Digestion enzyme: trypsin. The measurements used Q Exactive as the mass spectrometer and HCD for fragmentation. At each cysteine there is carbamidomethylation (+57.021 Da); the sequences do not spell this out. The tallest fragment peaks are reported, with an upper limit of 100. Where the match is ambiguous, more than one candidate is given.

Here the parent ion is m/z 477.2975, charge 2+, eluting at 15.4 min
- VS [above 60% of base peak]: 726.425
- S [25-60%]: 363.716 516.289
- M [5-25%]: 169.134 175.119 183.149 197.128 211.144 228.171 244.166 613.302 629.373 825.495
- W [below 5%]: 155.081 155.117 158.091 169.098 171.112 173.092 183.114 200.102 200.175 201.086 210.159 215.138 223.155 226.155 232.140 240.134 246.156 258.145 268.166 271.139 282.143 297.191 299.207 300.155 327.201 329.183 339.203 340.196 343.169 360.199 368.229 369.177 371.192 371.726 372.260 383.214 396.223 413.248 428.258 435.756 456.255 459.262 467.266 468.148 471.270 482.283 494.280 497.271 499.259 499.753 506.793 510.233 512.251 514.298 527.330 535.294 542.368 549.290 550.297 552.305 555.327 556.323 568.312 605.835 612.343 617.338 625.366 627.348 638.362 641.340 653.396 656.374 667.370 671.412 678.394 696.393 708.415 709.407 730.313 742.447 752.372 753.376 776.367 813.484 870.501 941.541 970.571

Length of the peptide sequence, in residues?
Length: 9 residues.

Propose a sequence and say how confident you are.
KVPLGVNAR, confident

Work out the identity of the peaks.
ion	m/z
y1-17	158.091
internal VP-28	169.134
internal LG	171.112
y1	175.119
internal VP	197.128
a2	200.175
b2-18	210.159
b2-17	211.144
b2	228.171
y2	246.156
internal PLG	268.166
internal GVN	271.139
y3-17	343.169
y3	360.199
y7^2+	363.716
y8^2+	413.248
y4	459.262
y5-17	499.259
y5	516.289
y6-17	612.343
y6	629.373
y7	726.425
y8	825.495